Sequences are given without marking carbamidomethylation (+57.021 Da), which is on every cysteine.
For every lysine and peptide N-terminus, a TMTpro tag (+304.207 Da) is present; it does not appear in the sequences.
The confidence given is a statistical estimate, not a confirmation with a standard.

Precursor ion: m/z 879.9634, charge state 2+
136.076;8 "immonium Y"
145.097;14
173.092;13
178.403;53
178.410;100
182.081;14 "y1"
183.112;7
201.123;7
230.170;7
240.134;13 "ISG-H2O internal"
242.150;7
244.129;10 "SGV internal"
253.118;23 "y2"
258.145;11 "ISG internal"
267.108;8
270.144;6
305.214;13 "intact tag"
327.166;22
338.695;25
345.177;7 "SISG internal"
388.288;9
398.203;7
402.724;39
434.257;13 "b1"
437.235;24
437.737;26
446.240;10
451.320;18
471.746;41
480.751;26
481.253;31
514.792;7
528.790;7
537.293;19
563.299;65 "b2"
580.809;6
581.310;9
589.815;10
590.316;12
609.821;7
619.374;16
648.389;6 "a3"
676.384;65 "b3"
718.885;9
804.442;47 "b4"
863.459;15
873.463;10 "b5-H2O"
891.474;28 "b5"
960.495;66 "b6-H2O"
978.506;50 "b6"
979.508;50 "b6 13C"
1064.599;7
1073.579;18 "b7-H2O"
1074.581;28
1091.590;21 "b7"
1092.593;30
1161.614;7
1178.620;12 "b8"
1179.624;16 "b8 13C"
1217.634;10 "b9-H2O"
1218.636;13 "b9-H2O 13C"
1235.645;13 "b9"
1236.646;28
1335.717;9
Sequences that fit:
* EEIQSSISGVTAAY	0.90
PTMs: only the fixed ones | Intensity explained: 45% | Backbone bonds with an ion: 11 of 13 | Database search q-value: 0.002 | Taxon: Homo sapiens | Cleavage: one end was not made by the enzyme | Residues whose order the peaks leave open: V10-A12

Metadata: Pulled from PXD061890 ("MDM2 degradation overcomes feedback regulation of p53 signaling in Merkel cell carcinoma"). The analysed material came from Homo sapiens. Protease for the digest: trypsin. Instrument = Orbitrap Fusion Lumos; fragmentation = HCD.